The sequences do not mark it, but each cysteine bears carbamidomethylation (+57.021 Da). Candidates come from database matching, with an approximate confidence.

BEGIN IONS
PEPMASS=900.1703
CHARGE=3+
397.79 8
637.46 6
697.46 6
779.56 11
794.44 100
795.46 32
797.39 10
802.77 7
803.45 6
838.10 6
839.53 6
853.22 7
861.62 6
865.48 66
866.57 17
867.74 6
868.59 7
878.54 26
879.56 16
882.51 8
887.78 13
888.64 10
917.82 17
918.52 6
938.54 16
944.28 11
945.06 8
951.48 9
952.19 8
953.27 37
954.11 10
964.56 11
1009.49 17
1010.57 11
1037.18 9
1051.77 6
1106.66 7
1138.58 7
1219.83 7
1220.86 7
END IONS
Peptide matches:
1. ELLQLSIVPILNTNDAVAPPPQIDK | 90%
Modified residues: none; Formula: C122H204N30O38; Monoisotopic mass: 2697.4953 Da; Intensity explained: 64%; Measured neutral mass: 2697.489 Da; Order taken from the database: E1-L5, S6-I7, V8-I10, L11-A16, P20-K25
Assignments: y7 (794.44) | y8 (865.48) | b18^2 (953.27) | y7 M+1 (795.46) | b8-H2O (878.54) | y8 M+1 (866.57) | b17^2 (917.82) | b18-H2O^2 (944.28) | b7-H2O (779.56) | y9 (964.56) | b7 (797.39) | y18^2 (951.48) | y7^2 (397.79) | b10 (1106.66) | y6 (697.46) | y20^2 (1051.77)

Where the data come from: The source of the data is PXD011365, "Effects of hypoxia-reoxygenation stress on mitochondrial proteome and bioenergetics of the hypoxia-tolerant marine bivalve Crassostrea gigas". Taxonomy: Magallana gigas. The proteins had been digested by trypsin. MS2 resolution: low (0.5 m/z tolerance).